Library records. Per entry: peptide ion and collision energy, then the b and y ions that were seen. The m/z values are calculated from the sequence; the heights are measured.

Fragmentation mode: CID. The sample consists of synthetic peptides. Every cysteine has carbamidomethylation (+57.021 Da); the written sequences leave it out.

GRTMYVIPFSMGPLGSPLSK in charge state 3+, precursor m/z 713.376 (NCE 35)
659.347/1000 [y13^2]
670.828/684 [b12^2]
821.434/538 [b7]
798.472/496 [y8]
855.493/491 [y9]
847.923/470 [b16^2]
642.317/448 [b11^2]
775.897/329 [b14^2]
588.335/297 [y6]
399.740/262 [y8^2]
444.282/254 [y4]
804.407/250 [b15^2]
701.419/161 [y7]
576.797/157 [b10^2]
531.314/137 [y5]
428.250/124 [y9^2]
952.992/124 [b18^2]
411.221/94 [b7^2]
986.534/88 [y10]
493.771/84 [y10^2]
1317.687/81 [y13]
1340.649/71 [b12]
1073.566/52 [y11]
846.955/50 [y16^2]
708.350/48 [b6]
537.287/46 [y11^2]
459.747/38 [b8^2]
1283.628/36 [b11]
609.281/35 [b5]
533.281/35 [b9^2]
446.218/34 [b4]
1152.587/30 [b10]
719.354/27 [b13^2]
1065.555/26 [b9]
354.679/16 [b6^2]
234.145/14 [y2]
1220.634/12 [y12]
347.229/11 [y3]
918.487/7 [b8]
765.423/6 [y15^2]
912.475/6 [y17^2]
1041.050/6 [y19^2]
351.213/3 [y7^2]
214.130/1 [b2]
315.178/1 [b3]
1430.771/1 [y14]
266.160/1 [y5^2]
1529.840/1 [y15]

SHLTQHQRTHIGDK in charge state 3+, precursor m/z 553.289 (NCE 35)
717.384/1000 [y12^2]
660.842/392 [y11^2]
756.377/264 [b13^2]
225.098/234 [b2]
338.182/92 [b3]
613.810/72 [b10^2]
670.352/60 [y6]
670.353/60 [b11^2]
546.289/38 [y9^2]
610.318/35 [y10^2]
319.161/32 [y3]
432.245/32 [y4]
698.863/31 [b12^2]
477.759/19 [y8^2]
439.230/18 [b4]
494.757/14 [b8^2]
704.347/11 [b6]
262.140/9 [y2]
416.707/9 [b7^2]
567.289/7 [b5]
569.304/7 [y5]
832.406/6 [b7]
826.453/6 [y7]
954.512/4 [y8]
284.148/3 [b5^2]
352.677/3 [b6^2]
1091.570/3 [y9]
1089.555/3 [b9]
285.156/2 [y5^2]
335.680/2 [y6^2]
988.507/1 [b8]
1226.614/1 [b10]
220.119/1 [b4^2]

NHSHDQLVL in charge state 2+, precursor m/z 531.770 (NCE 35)
466.223/1000 [b8^2]
416.688/469 [b7^2]
832.370/90 [b7]
476.200/53 [b4]
360.146/38 [b6^2]
231.170/29 [y2]
719.286/20 [b6]
811.431/14 [y7]
931.438/12 [b8]
591.227/12 [b5]
252.109/9 [b2]
344.254/5 [y3]
472.313/5 [y4]
474.749/5 [y8^2]
724.399/2 [y6]
296.117/2 [b5^2]
587.340/1 [y5]
339.141/1 [b3]
406.219/1 [y7^2]
948.490/1 [y8]
362.703/1 [y6^2]

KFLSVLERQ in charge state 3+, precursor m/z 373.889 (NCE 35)
273.156/1000 [y4^2]
432.220/907 [y3]
575.355/872 [b5]
344.723/472 [b6^2]
545.304/420 [y4]
476.287/163 [b4]
487.295/116 [b8^2]
303.178/108 [y2]
409.245/82 [b7^2]
322.690/52 [y5^2]
147.076/48 [y1]
238.647/43 [b4^2]
216.614/39 [y3^2]
688.439/37 [b6]
288.181/36 [b5^2]
366.206/17 [y6^2]
389.255/16 [b3]
496.282/12 [y8^2]
276.171/5 [b2]
422.748/5 [y7^2]
644.373/3 [y5]
195.131/3 [b3^2]
152.092/1 [y2^2]
731.405/1 [y6]
817.482/1 [b7]